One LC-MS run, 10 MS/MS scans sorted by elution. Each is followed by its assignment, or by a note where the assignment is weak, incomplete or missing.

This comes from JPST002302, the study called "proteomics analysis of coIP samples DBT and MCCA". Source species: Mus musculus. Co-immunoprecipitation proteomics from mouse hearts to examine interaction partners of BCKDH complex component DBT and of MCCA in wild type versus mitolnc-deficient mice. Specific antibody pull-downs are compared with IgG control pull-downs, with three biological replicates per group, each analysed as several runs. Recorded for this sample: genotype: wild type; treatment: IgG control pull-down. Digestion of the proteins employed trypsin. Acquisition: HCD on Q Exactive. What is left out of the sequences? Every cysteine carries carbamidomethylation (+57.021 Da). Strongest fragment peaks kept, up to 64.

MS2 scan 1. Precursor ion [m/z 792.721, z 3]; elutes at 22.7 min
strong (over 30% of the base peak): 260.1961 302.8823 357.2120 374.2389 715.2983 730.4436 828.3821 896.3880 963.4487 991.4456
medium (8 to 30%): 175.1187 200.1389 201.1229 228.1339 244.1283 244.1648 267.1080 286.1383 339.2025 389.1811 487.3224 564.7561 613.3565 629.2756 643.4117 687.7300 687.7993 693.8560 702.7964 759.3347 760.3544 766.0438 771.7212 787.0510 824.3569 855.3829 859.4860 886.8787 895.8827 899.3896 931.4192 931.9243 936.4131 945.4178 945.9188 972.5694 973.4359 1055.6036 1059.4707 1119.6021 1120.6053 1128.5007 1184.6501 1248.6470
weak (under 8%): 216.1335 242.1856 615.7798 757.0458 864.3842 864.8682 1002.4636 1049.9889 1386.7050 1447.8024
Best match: [Acetyl]-TREGNDLYHEM[Oxidation]IESGVINLK (prob. 70%)
Assigned peaks: 200.1389 [IN-CO internal], 228.1339 [IN internal], 242.1856 [y2-H2O], 244.1283 [SGV internal], 244.1648 [y4++], 260.1961 [y2], 267.1080 [HE internal], 357.2120 [y3-NH3], 374.2389 [y3], 487.3224 [y4], 564.7561 [b9++], 629.2756 [b10++], 643.4117 [y6], 702.7964 [b11++], 715.2983 [b6], 730.4436 [y7], 759.3347 [b12++], 787.0510 [prec-NH3+++], 828.3821 [b7], 859.4860 [y8], 886.8787 [b15-H2O++], 895.8827 [b15++], 896.3880 [b15++ isotope], 936.4131 [b16-H2O++], 945.4178 [b16++], 945.9188 [b16++ isotope], 963.4487 [a8], 972.5694 [y9], 973.4359 [b8-H2O], 991.4456 [b8], 1055.6036 [y10-CH4SO], 1119.6021 [y10], 1120.6053 [y10 isotope], 1128.5007 [b9], 1184.6501 [y11-CH4SO], 1248.6470 [y11]

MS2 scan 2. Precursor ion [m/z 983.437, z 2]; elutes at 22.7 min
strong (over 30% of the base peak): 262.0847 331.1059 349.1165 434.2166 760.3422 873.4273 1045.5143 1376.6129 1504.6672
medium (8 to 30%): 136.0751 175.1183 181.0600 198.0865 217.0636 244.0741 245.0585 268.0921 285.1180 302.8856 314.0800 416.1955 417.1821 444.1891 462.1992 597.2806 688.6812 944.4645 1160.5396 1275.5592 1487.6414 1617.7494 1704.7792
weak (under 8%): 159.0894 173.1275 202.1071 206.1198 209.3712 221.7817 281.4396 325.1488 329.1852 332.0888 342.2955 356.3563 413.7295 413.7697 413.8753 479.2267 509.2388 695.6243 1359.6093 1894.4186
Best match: unidentified

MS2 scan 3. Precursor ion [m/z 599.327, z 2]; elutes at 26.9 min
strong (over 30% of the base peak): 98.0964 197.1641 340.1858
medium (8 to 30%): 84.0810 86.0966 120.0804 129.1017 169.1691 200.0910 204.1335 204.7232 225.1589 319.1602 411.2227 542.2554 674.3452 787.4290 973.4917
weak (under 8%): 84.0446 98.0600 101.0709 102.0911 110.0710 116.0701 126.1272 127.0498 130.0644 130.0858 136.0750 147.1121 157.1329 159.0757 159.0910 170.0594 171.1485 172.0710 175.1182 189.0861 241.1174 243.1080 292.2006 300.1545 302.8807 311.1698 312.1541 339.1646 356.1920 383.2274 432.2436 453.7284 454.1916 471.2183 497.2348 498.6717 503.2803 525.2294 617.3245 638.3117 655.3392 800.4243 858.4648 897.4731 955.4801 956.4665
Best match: [Delta:H(2)C(2)]-VVDALGNAIDGK (prob. 85%)
Calculated mass: 1196.6401 Da | Intensity explained: 73% | Bonds covered: 10 of 11 | Stretches of unproven order: V1-V2
Assigned peaks: 84.0810 [imm K-NH3], 86.0966 [imm L/I], 98.0964 [a1], 129.1017 [y1-H2O], 130.0858 [y1-NH3], 147.1121 [y1], 172.0710 [GN internal], 197.1641 [a2], 204.1335 [y2], 225.1589 [b2], 243.1080 [GNA internal], 300.1545 [DAL internal], 319.1602 [y3], 340.1858 [b3], 356.1920 [ALGN internal], 383.2274 [a4], 411.2227 [b4], 432.2436 [y4], 503.2803 [y5], 617.3245 [y6], 674.3452 [y7], 787.4290 [y8], 858.4648 [y9], 955.4801 [y10-H2O], 956.4665 [y10-NH3], 973.4917 [y10]

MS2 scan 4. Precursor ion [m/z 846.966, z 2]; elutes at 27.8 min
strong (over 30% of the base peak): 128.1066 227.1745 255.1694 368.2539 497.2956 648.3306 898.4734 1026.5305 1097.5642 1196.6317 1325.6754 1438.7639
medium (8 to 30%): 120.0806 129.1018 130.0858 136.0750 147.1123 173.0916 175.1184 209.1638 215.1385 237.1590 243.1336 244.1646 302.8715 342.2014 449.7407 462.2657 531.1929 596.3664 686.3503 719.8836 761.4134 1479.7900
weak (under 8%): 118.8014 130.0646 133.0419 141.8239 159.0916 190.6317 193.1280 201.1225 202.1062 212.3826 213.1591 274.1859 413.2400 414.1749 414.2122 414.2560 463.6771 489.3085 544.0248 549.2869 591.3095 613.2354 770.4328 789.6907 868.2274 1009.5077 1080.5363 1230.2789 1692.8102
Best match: [Acetyl]-LVLEVAQHLGESTVR (prob. 85%)
Calculated mass: 1691.9206 Da | Intensity explained: 75% | Bonds covered: 12 of 14 | Stretches of unproven order: L1-V2, S12-T13
Assigned peaks: 128.1066 [a1], 175.1184 [y1], 201.1225 [TV internal], 213.1591 [VL internal], 215.1385 [LE-CO internal], 227.1745 [a2], 237.1590 [b2-H2O], 243.1336 [LE internal], 255.1694 [b2], 274.1859 [y2], 342.2014 [VLE internal], 368.2539 [b3], 413.2400 [LEVA internal], 449.7407 [y8++], 462.2657 [y4], 497.2956 [b4], 549.2869 [y10++], 591.3095 [y5], 596.3664 [b5], 648.3306 [y6], 719.8836 [y13++], 761.4134 [y7], 898.4734 [y8], 1009.5077 [y9-NH3], 1026.5305 [y9], 1080.5363 [y10-NH3], 1097.5642 [y10], 1196.6317 [y11], 1325.6754 [y12], 1438.7639 [y13]

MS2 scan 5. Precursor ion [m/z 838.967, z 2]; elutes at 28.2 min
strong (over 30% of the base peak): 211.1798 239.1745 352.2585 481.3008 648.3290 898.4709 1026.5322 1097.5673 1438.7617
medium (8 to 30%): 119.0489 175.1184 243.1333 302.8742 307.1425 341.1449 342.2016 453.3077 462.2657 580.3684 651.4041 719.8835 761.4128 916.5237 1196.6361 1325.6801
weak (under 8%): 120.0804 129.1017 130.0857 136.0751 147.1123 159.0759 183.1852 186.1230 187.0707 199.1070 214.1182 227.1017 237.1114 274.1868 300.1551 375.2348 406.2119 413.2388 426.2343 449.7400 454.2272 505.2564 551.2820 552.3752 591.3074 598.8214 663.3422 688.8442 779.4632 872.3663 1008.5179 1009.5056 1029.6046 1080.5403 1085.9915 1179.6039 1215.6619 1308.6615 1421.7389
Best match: [Delta:H(2)C(2)]-LVLEVAQHLGESTVR (prob. 90%)
Calculated mass: 1675.9257 Da | Intensity explained: 85% | Bonds covered: 13 of 14 | Stretches of unproven order: L1-V2
Assigned peaks: 159.0759 [GE-CO internal], 175.1184 [y1], 187.0707 [GE internal], 211.1798 [a2], 239.1745 [b2], 243.1333 [LE internal], 274.1868 [y2], 300.1551 [EVA internal], 342.2016 [VLE internal], 352.2585 [b3], 375.2348 [y3], 413.2388 [LEVA internal], 449.7400 [y8++], 453.3077 [a4], 462.2657 [y4], 481.3008 [b4], 505.2564 [y9-NH3++], 552.3752 [a5], 580.3684 [b5], 591.3074 [y5], 598.8214 [y11++], 648.3290 [y6], 651.4041 [b6], 663.3422 [y12++], 719.8835 [y13++], 761.4128 [y7], 779.4632 [b7], 898.4709 [y8], 916.5237 [b8], 1008.5179 [y9-H2O], 1009.5056 [y9-NH3], 1026.5322 [y9], 1029.6046 [b9], 1080.5403 [y10-NH3], 1097.5673 [y10], 1179.6039 [y11-NH3], 1196.6361 [y11], 1215.6619 [b11], 1308.6615 [y12-NH3], 1325.6801 [y12], 1421.7389 [y13-NH3], 1438.7617 [y13]

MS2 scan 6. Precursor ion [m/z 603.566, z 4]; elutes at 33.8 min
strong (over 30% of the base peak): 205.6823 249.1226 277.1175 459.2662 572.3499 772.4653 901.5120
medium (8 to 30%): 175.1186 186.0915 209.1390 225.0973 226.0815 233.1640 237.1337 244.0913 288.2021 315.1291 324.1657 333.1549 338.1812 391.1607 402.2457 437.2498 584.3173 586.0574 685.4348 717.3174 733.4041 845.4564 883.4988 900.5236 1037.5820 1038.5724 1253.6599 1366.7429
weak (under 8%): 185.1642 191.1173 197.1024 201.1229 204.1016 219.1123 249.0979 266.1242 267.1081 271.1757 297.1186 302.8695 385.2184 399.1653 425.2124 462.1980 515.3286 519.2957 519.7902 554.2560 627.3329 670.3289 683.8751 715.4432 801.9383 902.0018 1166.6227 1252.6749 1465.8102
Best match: FENAFLSHVISQ[Deamidated]HQSLLGNIR (prob. 55%); or FENAFLSHVISQHQ[Deamidated]SLLGNIR (prob. 40%)
The doubt is over which residue is modified.
Assigned peaks (top candidate): 175.1186 [y1], 191.1173 [AF-CO internal], 197.1024 [SH-CO internal], 201.1229 [LS internal], 209.1390 [HV-CO internal], 219.1123 [AF internal], 225.0973 [SH internal], 226.0815 [EN-H2O internal], 237.1337 [HV internal], 244.0913 [EN internal], 249.1226 [a2], 266.1242 [HQ internal], 267.1081 [Q[Deamidated]H internal], 271.1757 [y2-NH3], 277.1175 [b2], 288.2021 [y2], 297.1186 [ENA-H2O internal], 315.1291 [ENA internal], 324.1657 [SHV internal], 333.1549 [NAF internal], 338.1812 [LSH internal], 385.2184 [y3-NH3], 391.1607 [b3], 402.2457 [y3], 437.2498 [LSHV internal], 459.2662 [y4], 462.1980 [b4], 519.2957 [y9++], 572.3499 [y5], 627.3329 [y11++], 683.8751 [y12++], 685.4348 [y6], 733.4041 [y13++], 772.4653 [y7], 801.9383 [y14++], 845.4564 [y15++], 883.4988 [y8-NH3], 900.5236 [y8], 902.0018 [y16++], 1037.5820 [y9], 1166.6227 [y10], 1253.6599 [y11], 1366.7429 [y12], 1465.8102 [y13]

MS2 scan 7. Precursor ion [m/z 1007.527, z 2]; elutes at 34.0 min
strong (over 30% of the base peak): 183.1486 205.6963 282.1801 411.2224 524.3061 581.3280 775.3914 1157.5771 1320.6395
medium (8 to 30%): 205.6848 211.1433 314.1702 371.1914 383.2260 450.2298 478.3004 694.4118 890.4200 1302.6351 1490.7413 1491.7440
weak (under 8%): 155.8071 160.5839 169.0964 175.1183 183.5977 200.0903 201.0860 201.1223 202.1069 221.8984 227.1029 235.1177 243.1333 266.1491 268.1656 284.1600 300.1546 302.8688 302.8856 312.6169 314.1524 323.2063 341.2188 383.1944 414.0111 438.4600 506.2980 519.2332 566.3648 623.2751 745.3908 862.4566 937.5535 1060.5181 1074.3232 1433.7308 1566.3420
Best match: [Delta:H(2)C(2)]-AIAELGIYPAVDPLDSTSR (prob. 90%)
Calculated mass: 2013.0419 Da | Intensity explained: 75% | Bonds covered: 12 of 18 | Stretches of unproven order: A1-I2, A10-V11, P13-D15, S16-S18
Assigned peaks: 169.0964 [PA internal], 175.1183 [y1], 183.1486 [a2], 201.0860 [AE internal], 211.1433 [b2], 243.1333 [EL internal], 268.1656 [PAV internal], 282.1801 [b3], 300.1546 [ELG internal], 314.1702 [IAE internal], 371.1914 [AELG internal], 383.1944 [PAVD internal], 383.2260 [a4], 411.2224 [b4], 450.2298 [y4], 506.2980 [b5-H2O], 524.3061 [b5], 581.3280 [b6], 694.4118 [b7], 775.3914 [y7], 890.4200 [y8], 1060.5181 [y10], 1157.5771 [y11], 1302.6351 [y12-H2O], 1320.6395 [y12], 1433.7308 [y13], 1490.7413 [y14], 1491.7440 [y14 isotope]

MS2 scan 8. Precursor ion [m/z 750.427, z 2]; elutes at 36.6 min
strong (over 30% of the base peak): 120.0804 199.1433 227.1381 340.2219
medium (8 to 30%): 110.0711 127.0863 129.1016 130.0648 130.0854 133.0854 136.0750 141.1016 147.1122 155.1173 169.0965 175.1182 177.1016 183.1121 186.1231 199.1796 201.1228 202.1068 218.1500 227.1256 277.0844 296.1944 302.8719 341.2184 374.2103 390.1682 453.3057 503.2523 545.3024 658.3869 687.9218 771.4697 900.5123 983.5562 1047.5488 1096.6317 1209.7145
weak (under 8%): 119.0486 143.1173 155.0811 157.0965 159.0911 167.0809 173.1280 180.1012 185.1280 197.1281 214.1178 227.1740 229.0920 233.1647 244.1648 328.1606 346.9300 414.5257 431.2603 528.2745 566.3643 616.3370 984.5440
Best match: [Delta:H(2)C(2)]-TVLIM[Oxidation]ELINNVAK (prob. 85%)
Calculated mass: 1498.8429 Da | Intensity explained: 57% | Bonds covered: 10 of 12 | Stretches of unproven order: T1-V2, N10-V11
Assigned peaks: 129.1016 [y1-H2O], 130.0854 [y1-NH3], 147.1122 [y1], 186.1231 [NV-CO internal], 199.1433 [a2], 199.1796 [LI-CO internal], 201.1228 [y2-NH3], 214.1178 [NV internal], 218.1500 [y2], 227.1381 [b2], 227.1740 [LI internal], 229.0920 [NN internal], 277.0844 [M[Oxidation]E internal], 328.1606 [NNV internal], 340.2219 [b3], 341.2184 [LIN internal], 374.2103 [LIM[Oxidation] internal], 390.1682 [IM[Oxidation]E internal], 431.2603 [y4], 453.3057 [b4], 503.2523 [LIM[Oxidation]E internal], 528.2745 [y5-NH3], 545.3024 [y5], 658.3869 [y6], 771.4697 [y7], 900.5123 [y8], 1047.5488 [y9], 1096.6317 [y10-CH4SO], 1209.7145 [y11-CH4SO]

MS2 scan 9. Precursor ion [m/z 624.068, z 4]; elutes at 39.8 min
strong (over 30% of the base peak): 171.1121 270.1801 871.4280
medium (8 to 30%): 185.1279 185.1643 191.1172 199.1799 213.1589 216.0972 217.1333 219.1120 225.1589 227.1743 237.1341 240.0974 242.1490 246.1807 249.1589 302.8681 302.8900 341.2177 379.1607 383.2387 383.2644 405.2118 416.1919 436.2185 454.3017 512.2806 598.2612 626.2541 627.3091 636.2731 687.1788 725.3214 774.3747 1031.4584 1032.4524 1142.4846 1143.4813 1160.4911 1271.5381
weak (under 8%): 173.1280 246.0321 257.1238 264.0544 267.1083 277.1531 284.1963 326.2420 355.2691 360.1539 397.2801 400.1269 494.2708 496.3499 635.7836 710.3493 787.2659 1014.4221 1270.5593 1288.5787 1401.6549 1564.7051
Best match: GLVLIAFSQYLQQ[Deamidated]CPFDEHVK (prob. 95%)
Calculated mass: 2492.2410 Da | Intensity explained: 78% | Bonds covered: 14 of 20 | Stretches of unproven order: G1-L2, A6-Q9, L11-Q12, V20-K21
Assigned peaks: 171.1121 [b2], 185.1279 [IA internal], 185.1643 [LV-CO internal], 191.1172 [AF-CO internal], 199.1799 [LI-CO internal], 213.1589 [LV internal], 216.0972 [SQ internal], 219.1120 [AF internal], 227.1743 [LI internal], 237.1341 [HV internal], 242.1490 [LQ internal], 246.1807 [y2], 249.1589 [YL-CO internal], 267.1083 [EH internal], 270.1801 [b3], 277.1531 [YL internal], 326.2420 [LVL internal], 355.2691 [a4], 360.1539 [PFD internal], 379.1607 [SQY internal], 383.2387 [y3], 383.2644 [b4], 397.2801 [VLIA internal], 405.2118 [QYL internal], 436.2185 [y7++], 494.2708 [y4-H2O], 496.3499 [b5], 512.2806 [y4], 626.2541 [PFDEH internal], 627.3091 [y5], 635.7836 [y10-H2O++], 636.2731 [y10-NH3++], 725.3214 [PFDEHV internal], 774.3747 [y6], 871.4280 [y7], 1031.4584 [y8], 1142.4846 [y9-H2O], 1143.4813 [y9-NH3], 1160.4911 [y9], 1270.5593 [y10-H2O], 1271.5381 [y10-NH3], 1401.6549 [y11], 1564.7051 [y12]

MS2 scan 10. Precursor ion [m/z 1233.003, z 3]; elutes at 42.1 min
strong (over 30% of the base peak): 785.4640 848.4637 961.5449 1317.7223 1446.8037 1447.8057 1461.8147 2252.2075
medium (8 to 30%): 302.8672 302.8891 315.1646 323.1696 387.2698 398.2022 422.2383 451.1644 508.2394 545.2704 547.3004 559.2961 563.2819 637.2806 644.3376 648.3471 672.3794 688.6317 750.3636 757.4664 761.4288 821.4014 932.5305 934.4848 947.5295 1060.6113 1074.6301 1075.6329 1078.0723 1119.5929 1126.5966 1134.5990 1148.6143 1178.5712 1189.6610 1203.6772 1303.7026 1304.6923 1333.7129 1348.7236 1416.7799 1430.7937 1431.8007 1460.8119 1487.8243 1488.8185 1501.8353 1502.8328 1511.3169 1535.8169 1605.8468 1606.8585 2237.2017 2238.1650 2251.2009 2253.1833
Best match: VTVNTFPPQVHLLPPPSEELALNELLSLTCLVR (prob. 90%)
Calculated mass: 3695.9961 Da | Intensity explained: 53% | Bonds covered: 13 of 32 | Stretches of unproven order: V1-L12, P14-L20, L31-R33
Assigned peaks: 315.1646 [TVN internal], 323.1696 [PPQ internal], 387.2698 [y3], 422.2383 [PPQV internal], 508.2394 [PPPSE internal], 547.3004 [y4], 559.2961 [PPQVH internal], 637.2806 [PPPSEE internal], 644.3376 [b6-H2O], 648.3471 [y5], 672.3794 [PPQVHL internal], 761.4288 [y6], 848.4637 [y7], 961.5449 [y8], 1074.6301 [y9], 1075.6329 [y9 isotope], 1203.6772 [y10], 1317.7223 [y11], 1333.7129 [b12], 1348.7236 [y24-NH3++], 1430.7937 [y12], 1431.8007 [y12 isotope], 1446.8037 [b13], 1447.8057 [b13 isotope], 1501.8353 [y13], 1502.8328 [y13 isotope], 2251.2009 [y20], 2252.2075 [y20 isotope]